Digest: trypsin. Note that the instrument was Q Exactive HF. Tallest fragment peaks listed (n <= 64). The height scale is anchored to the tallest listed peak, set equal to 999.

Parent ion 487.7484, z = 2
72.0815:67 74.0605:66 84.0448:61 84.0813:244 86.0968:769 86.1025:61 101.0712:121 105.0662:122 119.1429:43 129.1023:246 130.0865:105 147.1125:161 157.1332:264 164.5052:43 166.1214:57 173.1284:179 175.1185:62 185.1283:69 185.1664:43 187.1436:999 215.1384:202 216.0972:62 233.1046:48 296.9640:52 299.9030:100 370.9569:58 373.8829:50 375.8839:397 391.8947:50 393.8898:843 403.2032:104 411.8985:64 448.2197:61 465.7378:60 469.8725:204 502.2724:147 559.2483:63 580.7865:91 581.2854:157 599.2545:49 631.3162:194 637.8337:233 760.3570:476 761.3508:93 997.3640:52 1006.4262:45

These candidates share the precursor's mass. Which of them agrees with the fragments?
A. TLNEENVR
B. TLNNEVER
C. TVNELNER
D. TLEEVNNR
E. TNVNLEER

Option D: TLEEVNNR. Per candidate, the matched b and y ions number 3 for A, 3 for B, 1 for C, 6 for D and 2 for E.

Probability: 0.99
Assignments: V immonium at 72.0815, a1+ at 74.0605, E-H2O immonium at 84.0448, L/I immonium at 86.0968, y1+ at 175.1185, a2+ at 187.1436, b2+ at 215.1384, y3+ at 403.2032, y4+ at 502.2724, y5+ at 631.3162, y6+ at 760.3570